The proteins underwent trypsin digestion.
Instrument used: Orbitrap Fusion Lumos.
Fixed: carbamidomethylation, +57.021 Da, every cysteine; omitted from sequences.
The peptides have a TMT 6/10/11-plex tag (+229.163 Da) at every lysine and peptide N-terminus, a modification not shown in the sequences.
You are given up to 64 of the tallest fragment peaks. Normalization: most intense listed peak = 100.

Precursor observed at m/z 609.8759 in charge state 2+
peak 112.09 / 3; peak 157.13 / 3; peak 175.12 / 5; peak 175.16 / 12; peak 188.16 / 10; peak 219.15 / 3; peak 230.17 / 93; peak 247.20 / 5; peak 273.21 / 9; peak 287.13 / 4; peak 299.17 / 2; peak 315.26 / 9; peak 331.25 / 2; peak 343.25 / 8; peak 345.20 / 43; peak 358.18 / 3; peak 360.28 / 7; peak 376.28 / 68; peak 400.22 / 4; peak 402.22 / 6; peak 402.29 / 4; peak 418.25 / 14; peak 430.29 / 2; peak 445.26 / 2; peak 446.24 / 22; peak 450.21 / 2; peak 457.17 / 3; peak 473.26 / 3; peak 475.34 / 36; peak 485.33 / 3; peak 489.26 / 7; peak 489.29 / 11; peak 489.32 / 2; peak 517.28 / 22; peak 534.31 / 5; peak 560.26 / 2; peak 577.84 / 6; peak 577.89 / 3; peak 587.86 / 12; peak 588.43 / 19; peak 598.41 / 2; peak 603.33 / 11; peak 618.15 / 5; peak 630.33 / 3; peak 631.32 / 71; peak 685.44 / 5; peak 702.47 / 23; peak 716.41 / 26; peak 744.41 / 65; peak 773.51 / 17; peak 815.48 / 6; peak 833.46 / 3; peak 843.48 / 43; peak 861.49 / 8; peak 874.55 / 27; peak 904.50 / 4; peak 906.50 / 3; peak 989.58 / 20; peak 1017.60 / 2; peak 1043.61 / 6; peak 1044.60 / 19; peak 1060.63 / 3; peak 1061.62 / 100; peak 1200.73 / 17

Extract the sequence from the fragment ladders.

A precursor at m/z 609.8759 with charge 2+ means a neutral mass of 1217.737 Da.

y ions: C-terminus first, starting mass water plus a proton (19.018):
y1 376.28: +357.26 = K(+229.16)
y2 475.34: +99.06 = V
y3 588.43: +113.09 = L/I
y4 702.47: +114.04 = N
y5 773.51: +71.04 = A
y6 874.55: +101.04 = T
Difference between MH+ and the last y ion: 344.19 = D with the terminal +229.16

Here is the b series, read from the N-terminus and starting from a proton (1.007):
b1 345.20: +344.19 = D with the terminal +229.16
b2 446.24: +101.04 = T
b3 517.28: +71.04 = A
b4 631.32: +114.04 = N
b5 744.41: +113.09 = L/I
b6 843.48: +99.07 = V
Subtracting water and the last b ion from MH+: 357.25 = K(+229.16)

The matched peptide is DTANLVK, calculated mass 1217.739 Da. The masses do not tell L from I, so that choice is not read from the ladders.

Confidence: very strong
Annotation:
ion	m/z
y1 +K	376.28
y2 +V	475.34
y3 +L	588.43
y4 +N	702.47
y5 +A	773.51
y6 +T	874.55
b1 +D	345.20
b2 +T	446.24
b3 +A	517.28
b4 +N	631.32
b5 +L	744.41
b6 +V	843.48
y4-NH3	685.44
a2	418.25
a3	489.29
a4	603.33
a5	716.41
a6	815.48
internal-TAN	287.13
internal-ANL	299.17
internal-TANL	400.22
intact tag	230.17